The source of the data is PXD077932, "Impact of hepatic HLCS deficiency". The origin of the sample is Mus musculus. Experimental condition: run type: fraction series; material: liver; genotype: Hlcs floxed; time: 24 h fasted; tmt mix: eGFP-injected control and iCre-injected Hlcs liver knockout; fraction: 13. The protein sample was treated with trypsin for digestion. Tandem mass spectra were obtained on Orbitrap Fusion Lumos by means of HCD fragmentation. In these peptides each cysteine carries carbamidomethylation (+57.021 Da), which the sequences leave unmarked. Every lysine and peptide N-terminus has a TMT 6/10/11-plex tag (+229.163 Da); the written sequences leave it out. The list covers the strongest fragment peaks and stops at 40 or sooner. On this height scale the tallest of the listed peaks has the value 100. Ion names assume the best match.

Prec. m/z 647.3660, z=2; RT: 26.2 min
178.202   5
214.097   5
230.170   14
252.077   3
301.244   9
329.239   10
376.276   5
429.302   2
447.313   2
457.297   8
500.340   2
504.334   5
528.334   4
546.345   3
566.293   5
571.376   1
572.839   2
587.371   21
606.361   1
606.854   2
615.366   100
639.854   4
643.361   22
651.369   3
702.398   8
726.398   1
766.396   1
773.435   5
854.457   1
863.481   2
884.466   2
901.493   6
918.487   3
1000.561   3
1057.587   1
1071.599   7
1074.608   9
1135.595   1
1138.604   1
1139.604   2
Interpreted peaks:
| m/z | ion |
|---|---|
| 376.28 | y1 |
| 447.31 | y2 |
| 504.33 | y3 |
| 651.37 | y4 |
| 766.40 | y5 |
| 329.24 | b1 |
| 457.30 | b2 |
| 528.33 | b3 |
| 643.36 | b4 |
| 587.37 | y4-64 |
| 702.40 | y5-64 |
| 773.44 | y6-64 |
| 901.49 | y7-64 |
| 726.40 | b5-64 |
| 854.46 | b7-64 |
| 301.24 | a1 |
| 429.30 | a2 |
| 500.34 | a3 |
| 615.37 | a4 |
| 230.17 | whole tag |
First choice: VQAN[Deamidated]M[Oxidation]GAK
Confidence in the match: 99%
Modifications: deamidation on N4 and oxidation on M5
Error: +0.8 ppm
Backbone bonds with an ion: 7 of 7
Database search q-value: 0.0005
Source protein: Methylmalonate-semialdehyde/malonate-semialdehyde dehydrogenase [acylating], mitochondrial (Aldh6a1, Q9EQ20)
Protein's organism: Mus musculus